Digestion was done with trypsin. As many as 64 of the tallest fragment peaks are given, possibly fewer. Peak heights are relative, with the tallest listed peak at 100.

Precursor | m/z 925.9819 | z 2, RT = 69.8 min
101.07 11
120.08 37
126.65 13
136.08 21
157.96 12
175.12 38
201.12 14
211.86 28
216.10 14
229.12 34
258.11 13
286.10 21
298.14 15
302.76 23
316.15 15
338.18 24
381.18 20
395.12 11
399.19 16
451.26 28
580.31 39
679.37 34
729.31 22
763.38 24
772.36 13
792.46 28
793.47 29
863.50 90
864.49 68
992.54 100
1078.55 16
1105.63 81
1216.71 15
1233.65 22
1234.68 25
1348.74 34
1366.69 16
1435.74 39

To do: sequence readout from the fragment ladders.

With m/z 925.9819 and charge 2+, the precursor has a neutral mass of 1849.949 Da.

With water plus a proton (19.018) as the starting point, the y ladder from the C-terminus reads:
y1 175.12: +156.10 = R
y2 338.18: +163.06 = Y
y3 451.26: +113.08 = L/I
y4 580.31: +129.05 = E
y5 679.37: +99.06 = V
y6 792.46: +113.09 = L/I
y7 863.50: +71.04 = A
y8 992.54: +129.04 = E
y9 1105.63: +113.09 = L/I
Whole peptide (MH+) minus the last y ion: 745.33 = a gap, left open

b ions in order from the N-terminus, measured from a proton (1.007):
b2 229.12: +228.11 = a gap, perhaps D + L/I, or E + V, or M + P
b3 316.15: +87.03 = S

Joining the ladders at b 316.15 and y 1105.63: 430.18 = a gap, left open

The steps fix (228.11 Da)S(430.18 Da)LEALVELYR, where a mass stands for residues that they leave open. L is written for L/I.

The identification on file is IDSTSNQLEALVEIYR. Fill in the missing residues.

228.11 = ID (calculated 228.111)
430.18 = TSNQ (calculated 430.181)
Peptide mass: 1849.942 Da (calculated).

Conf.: 99%
Annotated peaks: 101.07 = immonium Q; 136.08 = immonium Y; 175.12 = y1; 201.12 = a2; 229.12 = b2; 298.14 = b3-H2O; 316.15 = b3; 338.18 = y2; 399.19 = b4-H2O; 451.26 = y3; 580.31 = y4; 679.37 = y5; 729.31 = b7-NH3; 792.46 = y6; 793.47 = y6 M+1; 863.50 = y7; 992.54 = y8; 1105.63 = y9